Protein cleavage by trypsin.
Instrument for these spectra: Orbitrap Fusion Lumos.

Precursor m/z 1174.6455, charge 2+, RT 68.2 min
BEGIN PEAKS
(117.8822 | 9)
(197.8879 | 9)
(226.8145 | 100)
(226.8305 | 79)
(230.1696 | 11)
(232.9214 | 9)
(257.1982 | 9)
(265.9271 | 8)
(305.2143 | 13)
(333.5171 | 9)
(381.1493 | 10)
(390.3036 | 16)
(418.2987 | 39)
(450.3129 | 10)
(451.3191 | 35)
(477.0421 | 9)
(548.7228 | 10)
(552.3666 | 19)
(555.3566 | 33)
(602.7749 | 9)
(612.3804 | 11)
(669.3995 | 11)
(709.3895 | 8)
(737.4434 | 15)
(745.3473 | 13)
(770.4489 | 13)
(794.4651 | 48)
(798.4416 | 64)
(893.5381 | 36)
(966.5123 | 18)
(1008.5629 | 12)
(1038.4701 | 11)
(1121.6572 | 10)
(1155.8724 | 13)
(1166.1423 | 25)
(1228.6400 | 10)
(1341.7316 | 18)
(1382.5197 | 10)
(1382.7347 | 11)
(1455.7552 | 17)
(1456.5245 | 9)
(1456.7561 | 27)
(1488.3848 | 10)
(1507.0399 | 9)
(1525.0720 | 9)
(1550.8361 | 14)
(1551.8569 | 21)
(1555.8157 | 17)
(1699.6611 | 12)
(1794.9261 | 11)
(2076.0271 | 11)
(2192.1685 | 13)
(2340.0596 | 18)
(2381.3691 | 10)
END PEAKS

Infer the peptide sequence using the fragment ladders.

The precursor has m/z 1174.6455 and charge 2+, which gives a neutral mass of 2347.276 Da.

y ions read from the C-terminal end; the starting point is water plus a proton (19.018):
y1 451.3191: +432.3013 = K(+304.21)
y2 552.3666: +101.0475 = T
y? 737.4434: +185.0768 = a gap that may be A + N, or G + Q (this step gives no order)
y? 794.4651: +57.0217 = G
y? 893.5381: +99.0730 = V
y? 1008.5629: +115.0248 = D
y? 1121.6572: +113.0943 = L/I
Step from the final y ion to the whole peptide (MH+): 1226.63 = a gap, left open

b series (read from the N-terminus; start 1.007, a proton):
b1 418.2987: +417.2914 = L/I with the terminal +304.21
b2 555.3566: +137.0579 = H
b3 612.3804: +57.0238 = G
b4 669.3995: +57.0191 = G
b5 798.4416: +129.0421 = E
b? 1455.7552: +657.3136 = a gap, left open

Across the two ladders, b 798.4416 to the complement of y 1121.6572: 429.19 = a gap, left open

These steps get as far as (tmtpro)-LHGGE[gap 429.19]LDVG[gap 185.0768]TK(tmtpro), leaving the gaps open. Mass does not tell L from I, so L stands for either.

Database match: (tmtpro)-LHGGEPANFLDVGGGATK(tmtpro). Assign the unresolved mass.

PANF weighs 429.201, for the gap of 429.19.
GGA weighs 185.080, for the gap of 185.0768.
Its calculated mass is 2347.278 Da, and the precursor gives 2347.276.

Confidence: 0.99
Peak assignments:
798.4416  b5
794.4651  y6
418.2987  b1
893.5381  y7
451.3191  y1
555.3566  b2
1456.7561  b11 iso1
1166.1423  p-NH3 2+
552.3666  y2
1455.7552  b11
390.3036  a1
737.4434  y5
1550.8361  y13
305.2143  intact tag
770.4489  a5
1008.5629  y8
669.3995  b4
612.3804  b3
1121.6572  y9
381.1493  int(HGGE)